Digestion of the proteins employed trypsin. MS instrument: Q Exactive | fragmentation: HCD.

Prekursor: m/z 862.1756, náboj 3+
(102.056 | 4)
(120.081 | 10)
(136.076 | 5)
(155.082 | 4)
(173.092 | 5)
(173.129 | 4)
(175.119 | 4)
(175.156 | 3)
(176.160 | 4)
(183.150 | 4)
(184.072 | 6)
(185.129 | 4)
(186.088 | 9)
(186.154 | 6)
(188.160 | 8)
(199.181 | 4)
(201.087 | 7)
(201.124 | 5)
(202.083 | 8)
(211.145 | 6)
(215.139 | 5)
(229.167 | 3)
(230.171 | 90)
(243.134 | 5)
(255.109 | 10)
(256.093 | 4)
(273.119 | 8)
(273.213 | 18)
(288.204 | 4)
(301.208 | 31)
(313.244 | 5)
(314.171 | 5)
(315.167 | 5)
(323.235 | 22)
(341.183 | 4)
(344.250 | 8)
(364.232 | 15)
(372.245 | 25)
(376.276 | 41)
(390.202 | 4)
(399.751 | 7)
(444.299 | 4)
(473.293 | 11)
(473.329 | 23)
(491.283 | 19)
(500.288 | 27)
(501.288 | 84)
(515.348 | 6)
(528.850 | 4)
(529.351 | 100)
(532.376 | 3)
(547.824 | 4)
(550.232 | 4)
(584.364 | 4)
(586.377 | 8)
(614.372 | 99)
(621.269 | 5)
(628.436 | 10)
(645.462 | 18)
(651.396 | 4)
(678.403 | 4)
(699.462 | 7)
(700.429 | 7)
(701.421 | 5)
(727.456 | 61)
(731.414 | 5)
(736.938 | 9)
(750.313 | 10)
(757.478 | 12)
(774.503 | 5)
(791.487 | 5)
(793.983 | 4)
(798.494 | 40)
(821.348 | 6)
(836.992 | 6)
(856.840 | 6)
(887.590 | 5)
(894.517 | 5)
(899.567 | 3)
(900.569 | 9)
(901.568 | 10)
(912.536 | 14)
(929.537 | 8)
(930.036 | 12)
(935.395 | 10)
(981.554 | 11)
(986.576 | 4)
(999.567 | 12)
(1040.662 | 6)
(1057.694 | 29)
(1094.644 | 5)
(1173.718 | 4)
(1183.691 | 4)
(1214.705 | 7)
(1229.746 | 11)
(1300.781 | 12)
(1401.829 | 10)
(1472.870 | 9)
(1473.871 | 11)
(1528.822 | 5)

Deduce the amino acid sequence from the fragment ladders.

The precursor's neutral mass is 2583.505 Da, given m/z 862.1756 and charge 3+.

y series, C-terminal end first, starting from the mass of water plus a proton (19.018):
y1 376.276: +357.258 = K(+229.16)
y2 532.376: +156.100 = R
y3 645.462: +113.086 = L/I
y4 774.503: +129.041 = E
y5 887.590: +113.087 = L/I
y7 1057.694: +170.104 = a gap that fits A + V, or G + L/I (order open)
y9 1229.746: +172.052 = a gap that fits D + G (order open)
y10 1300.781: +71.035 = A
y11 1401.829: +101.048 = T
y12 1472.870: +71.041 = A
Gap between the last y ion and the whole peptide (MH+): 1111.64 = an unread stretch

With a proton (1.007) as the starting point, the b ladder from the N-terminus reads:
b1 301.208: +300.201 = A with the terminal +229.16
b2 372.245: +71.037 = A
b3 501.288: +129.043 = E
b4 614.372: +113.084 = L/I
b5 727.456: +113.084 = L/I
b6 798.494: +71.038 = A
b7 912.536: +114.042 = N
b8 999.567: +87.031 = S
b10 1183.691: +184.124 = a gap that fits A + L/I (order open)

The complement of y 1472.870 lies 113.08 from b 999.567: L/I

Together the steps give (tmt)-AAELLANSLATA{172.052}{170.104}LELRK(tmt), with each open stretch written as its mass. Any L could be I.

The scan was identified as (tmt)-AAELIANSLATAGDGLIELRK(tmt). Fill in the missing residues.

The gap of 172.052 is GD, calculated 172.048.
The gap of 170.104 is GL, calculated 170.106.
The peptide's calculated mass is 2583.500 Da.

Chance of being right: 0.99
Peak assignments:
* 102.06 = imm E
* 155.08 = internal AT-H2O
* 173.09 = internal AT
* 173.13 = internal SL-CO
* 184.07 = internal NS-H2O
* 185.13 = internal IA
* 186.09 = internal AN
* 201.09 = internal AE
* 201.12 = internal SL
* 202.08 = internal NS
* 215.14 = internal EL-CO
* 230.17 = tag ion
* 243.13 = internal EL
* 255.11 = internal ANS-H2O
* 273.12 = internal ANS
* 273.21 = a1
* 301.21 = b1
* 314.17 = internal AEL
* 315.17 = internal NSL
* 323.24 = y3++
* 344.25 = a2
* 372.25 = b2
* 376.28 = y1
* 444.30 = y5++
* 473.29 = a3
* 501.29 = b3
* 515.35 = y2-NH3
* 529.35 = y7++
* 532.38 = y2
* 586.38 = a4
* 614.37 = b4
* 628.44 = y3-NH3
* 645.46 = y3
* 699.46 = a5
* 701.42 = y11++
* 727.46 = b5
* 736.94 = y12++
* 757.48 = y4-NH3
* 774.50 = y4
* 798.49 = b6
* 836.99 = y14++
* 887.59 = y5
* 912.54 = b7
* 929.54 = y16++
* 930.04 = y16++ isotope
* 981.55 = b8-H2O
* 999.57 = b8
* 1040.66 = y7-NH3
* 1057.69 = y7
* 1094.64 = b9-H2O
* 1183.69 = b10
* 1229.75 = y9
* 1300.78 = y10
* 1401.83 = y11
* 1472.87 = y12
* 1473.87 = y12 isotope